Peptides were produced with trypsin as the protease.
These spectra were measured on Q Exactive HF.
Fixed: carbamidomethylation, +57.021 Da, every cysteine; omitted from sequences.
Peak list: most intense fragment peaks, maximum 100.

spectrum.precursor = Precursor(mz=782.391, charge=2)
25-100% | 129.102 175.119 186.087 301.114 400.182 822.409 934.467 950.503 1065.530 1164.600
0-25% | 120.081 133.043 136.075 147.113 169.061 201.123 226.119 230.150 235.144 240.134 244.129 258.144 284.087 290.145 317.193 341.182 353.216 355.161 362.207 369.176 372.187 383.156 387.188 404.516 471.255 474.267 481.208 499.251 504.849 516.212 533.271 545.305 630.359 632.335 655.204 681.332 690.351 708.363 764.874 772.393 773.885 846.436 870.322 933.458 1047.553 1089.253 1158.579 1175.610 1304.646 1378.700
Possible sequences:
1) GQDVVDKNYAAIDR: very high
Molecular formula: C66H106N20O24; Intensity explained: 63%; Cleavages seen: 11 of 13; Precursor neutral mass: 1562.767 Da; Order taken from the database: G1-Q2, A11-I12
Matched peaks:
  136.075 imm. Y
  169.061 b2-NH3
  175.119 y1
  186.087 b2
  244.129 internal DK
  284.087 b3-NH3
  290.145 y2
  301.114 b3
  372.187 a4
  383.156 b4-NH3
  400.182 b4
  471.255 a5
  474.267 y4
  499.251 b5
  533.271 y9^2
  545.305 y5
  632.335 y11^2
  681.332 y12-NH3^2
  690.351 y6-H2O
  708.363 y6
  822.409 y7
  950.503 y8
  1065.530 y9
  1164.600 y10
  1378.700 y12